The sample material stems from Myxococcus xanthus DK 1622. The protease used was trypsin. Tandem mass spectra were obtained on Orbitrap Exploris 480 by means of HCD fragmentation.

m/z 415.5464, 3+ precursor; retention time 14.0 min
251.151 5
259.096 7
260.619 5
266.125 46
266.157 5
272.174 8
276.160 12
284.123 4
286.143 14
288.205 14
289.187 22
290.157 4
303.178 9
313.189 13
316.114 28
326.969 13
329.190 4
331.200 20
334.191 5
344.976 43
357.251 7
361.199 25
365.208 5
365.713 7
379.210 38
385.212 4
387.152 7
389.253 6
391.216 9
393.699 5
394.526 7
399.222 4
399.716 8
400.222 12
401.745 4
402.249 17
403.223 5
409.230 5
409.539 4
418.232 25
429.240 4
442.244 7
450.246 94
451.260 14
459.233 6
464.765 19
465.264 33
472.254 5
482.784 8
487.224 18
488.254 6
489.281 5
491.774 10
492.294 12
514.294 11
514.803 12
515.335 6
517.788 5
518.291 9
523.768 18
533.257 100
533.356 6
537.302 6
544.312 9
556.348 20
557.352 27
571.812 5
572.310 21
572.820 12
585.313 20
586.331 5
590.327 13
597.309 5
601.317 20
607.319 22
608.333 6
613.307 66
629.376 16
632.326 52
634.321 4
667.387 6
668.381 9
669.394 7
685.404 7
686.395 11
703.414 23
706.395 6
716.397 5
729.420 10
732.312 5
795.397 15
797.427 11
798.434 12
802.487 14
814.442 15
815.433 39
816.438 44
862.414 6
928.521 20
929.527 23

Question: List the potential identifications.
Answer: HQLAYVDEAAK [0.99]

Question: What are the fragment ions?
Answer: 266.125 b2; 289.187 y3; 313.189 internal-QLA; 316.114 internal-DEA; 361.199 b3-H2O; 379.210 b3; 387.152 internal-DEAA; 400.222 y4-H2O; 418.232 y4; 450.246 b4; 533.257 y5; 585.313 a5; 613.307 b5; 632.326 y6
Further peaks fit a co-eluting peptide: RGSEGMGGLVQR, charge 3, m/z 416.21; its peaks: 303.178 y2; 402.249 y3; 487.224 b5; 629.376 y6; 732.312 b8